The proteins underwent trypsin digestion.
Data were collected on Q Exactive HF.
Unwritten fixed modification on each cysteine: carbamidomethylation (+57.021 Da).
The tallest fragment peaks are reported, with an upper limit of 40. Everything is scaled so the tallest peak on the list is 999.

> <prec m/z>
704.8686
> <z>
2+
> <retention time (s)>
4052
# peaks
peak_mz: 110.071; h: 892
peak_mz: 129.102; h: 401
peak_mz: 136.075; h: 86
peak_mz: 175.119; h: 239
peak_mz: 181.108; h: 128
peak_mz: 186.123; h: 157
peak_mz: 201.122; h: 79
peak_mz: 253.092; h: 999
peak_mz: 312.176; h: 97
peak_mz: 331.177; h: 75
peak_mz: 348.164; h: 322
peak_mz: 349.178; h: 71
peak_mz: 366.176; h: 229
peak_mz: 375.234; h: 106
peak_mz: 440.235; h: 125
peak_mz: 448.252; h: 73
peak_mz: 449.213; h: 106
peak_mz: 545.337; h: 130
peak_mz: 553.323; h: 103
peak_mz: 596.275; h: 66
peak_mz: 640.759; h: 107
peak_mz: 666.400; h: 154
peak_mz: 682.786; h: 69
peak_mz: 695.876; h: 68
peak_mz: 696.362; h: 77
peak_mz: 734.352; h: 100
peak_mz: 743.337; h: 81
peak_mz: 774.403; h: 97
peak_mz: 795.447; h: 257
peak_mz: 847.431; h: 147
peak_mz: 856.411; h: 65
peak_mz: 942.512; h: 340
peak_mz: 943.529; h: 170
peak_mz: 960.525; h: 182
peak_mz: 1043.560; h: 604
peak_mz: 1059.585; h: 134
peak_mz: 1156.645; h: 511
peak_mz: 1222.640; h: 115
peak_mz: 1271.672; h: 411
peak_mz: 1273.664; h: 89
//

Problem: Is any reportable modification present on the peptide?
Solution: The answer is no.

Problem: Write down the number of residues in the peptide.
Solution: Residues: 11.

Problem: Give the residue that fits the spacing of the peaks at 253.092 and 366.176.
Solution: Measured gap 113.084 versus residue mass 113.084: a match to leucine or isoleucine (L/I).

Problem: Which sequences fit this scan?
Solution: HDITFELIQHR
Certainty: high

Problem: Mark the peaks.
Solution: 175.119 [y1]; 312.176 [y2]; 440.235 [y3]; 553.323 [y4]; 666.400 [y5]; 795.447 [y6]; 942.512 [y7]; 1043.560 [y8]; 1156.645 [y9]; 1271.672 [y10]; 253.092 [b2]; 366.176 [b3]; 743.337 [b6]; 856.411 [b7]; 348.164 [b3-18]; 449.213 [b4-18]; 596.275 [b5-18]; 696.362 [prec-17(2+)]; 110.071 [immonium H]

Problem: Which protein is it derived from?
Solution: Spore photoproduct lyase (BATR1942_04730, A0ABM5LVC8), residues 264 to 274.

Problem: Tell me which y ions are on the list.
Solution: y1, y2, y3, y4, y5, y6, y7, y8, y9 and y10.

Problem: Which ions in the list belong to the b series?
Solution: b2, b3, b6 and b7.